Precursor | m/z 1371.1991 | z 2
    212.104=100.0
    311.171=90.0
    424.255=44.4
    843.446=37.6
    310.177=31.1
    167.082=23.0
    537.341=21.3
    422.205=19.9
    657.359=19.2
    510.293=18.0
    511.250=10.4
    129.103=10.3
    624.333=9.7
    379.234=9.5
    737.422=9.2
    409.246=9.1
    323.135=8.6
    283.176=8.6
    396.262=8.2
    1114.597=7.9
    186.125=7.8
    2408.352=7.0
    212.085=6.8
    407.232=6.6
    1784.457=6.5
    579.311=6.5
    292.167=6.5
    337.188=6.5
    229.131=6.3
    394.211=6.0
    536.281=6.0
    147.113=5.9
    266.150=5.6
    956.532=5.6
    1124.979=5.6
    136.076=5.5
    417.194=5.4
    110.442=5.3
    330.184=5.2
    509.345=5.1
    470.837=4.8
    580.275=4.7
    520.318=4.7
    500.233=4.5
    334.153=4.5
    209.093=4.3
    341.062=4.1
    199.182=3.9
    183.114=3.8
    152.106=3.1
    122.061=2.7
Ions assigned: 129.10 y1-H2O | 136.08 immonium Y | 147.11 y1 | 292.17 y2-H2O | 310.18 y2 | 311.17 internal-PNV | 409.25 y3 | 424.26 internal-PNVL | 510.29 y4 | 511.25 b5 | 537.34 internal-PNVLL | 624.33 b6 | 657.36 y5 | 737.42 b7 | 843.45 y6 | 956.53 y7 | 1114.60 y9
Putative IDs:
#1 AEPNVLLLDAGDQYQGTIWFTVYK, probability 0.90
Modifications: none | Elemental formula: C128H189N29O38 | Calculated monoisotopic mass: 2740.3748 Da | Error: +3.2 ppm | Share of listed intensity explained: 52% | Source protein: 5'-nucleotidase (NT5E, P21589) | Organism: Homo sapiens | Precursor neutral mass: 2740.384 Da | Order taken from the database: A1-V5, L8-Q15, G16-T17

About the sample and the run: Sample source (organism): Homo sapiens. The peptides result from digestion with trypsin. Acquired with HCD fragmentation.